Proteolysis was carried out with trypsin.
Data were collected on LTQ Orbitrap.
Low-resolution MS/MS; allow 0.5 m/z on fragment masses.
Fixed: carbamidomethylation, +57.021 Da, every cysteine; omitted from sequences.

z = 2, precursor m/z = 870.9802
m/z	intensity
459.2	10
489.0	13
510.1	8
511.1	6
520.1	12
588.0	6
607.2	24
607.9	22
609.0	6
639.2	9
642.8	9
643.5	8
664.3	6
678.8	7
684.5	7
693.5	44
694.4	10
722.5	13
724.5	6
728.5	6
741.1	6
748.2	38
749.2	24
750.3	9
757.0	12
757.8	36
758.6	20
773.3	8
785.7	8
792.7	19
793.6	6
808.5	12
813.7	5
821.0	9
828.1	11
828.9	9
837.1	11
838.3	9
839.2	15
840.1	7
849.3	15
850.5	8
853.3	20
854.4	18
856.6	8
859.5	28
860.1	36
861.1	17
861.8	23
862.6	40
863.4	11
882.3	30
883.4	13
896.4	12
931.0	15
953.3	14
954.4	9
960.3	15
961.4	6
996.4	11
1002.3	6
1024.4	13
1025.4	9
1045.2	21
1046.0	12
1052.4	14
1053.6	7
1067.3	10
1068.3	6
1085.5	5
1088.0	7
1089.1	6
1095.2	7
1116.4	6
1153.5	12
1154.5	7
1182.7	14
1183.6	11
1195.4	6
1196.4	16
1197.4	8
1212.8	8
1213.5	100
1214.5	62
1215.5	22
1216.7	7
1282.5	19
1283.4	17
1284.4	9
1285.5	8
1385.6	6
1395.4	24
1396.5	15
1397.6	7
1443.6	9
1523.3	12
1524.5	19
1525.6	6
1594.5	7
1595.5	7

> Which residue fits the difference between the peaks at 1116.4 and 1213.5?
Peak-to-peak difference 97.1; matches proline (P), residue mass 97.1.

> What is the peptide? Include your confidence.
LIETAPGVSREEIQAK
Chance of being right: 99%

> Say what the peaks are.
459.2 is y4, 510.1 is b5-H2O, 588.0 is y5, 607.2 is b6-H2O or y11++, 642.8 is y12++, 664.3 is b7-H2O, 693.5 is y13++, 757.8 is y14++, 861.8 is precursor-H2O++, 960.3 is y8, 961.4 is y8 M+1, 1024.4 is b10, 1025.4 is b10 M+1, 1116.4 is y10, 1153.5 is b11, 1154.5 is b11 M+1, 1195.4 is y11-H2O, 1213.5 is y11, 1214.5 is y11 M+1, 1282.5 is b12, 1283.4 is b12 M+1, 1385.6 is y13, 1594.5 is b15, 1595.5 is b15 M+1

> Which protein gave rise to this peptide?
3-oxoacid CoA-transferase subunit B (scoB, A0A1C0XKN0, Ralstonia pickettii), residues 190 to 205.

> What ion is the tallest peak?
The peak at m/z 1213.5 comes from y11, that is, the last 11 residues (PGVSREEIQAK), charge 1+.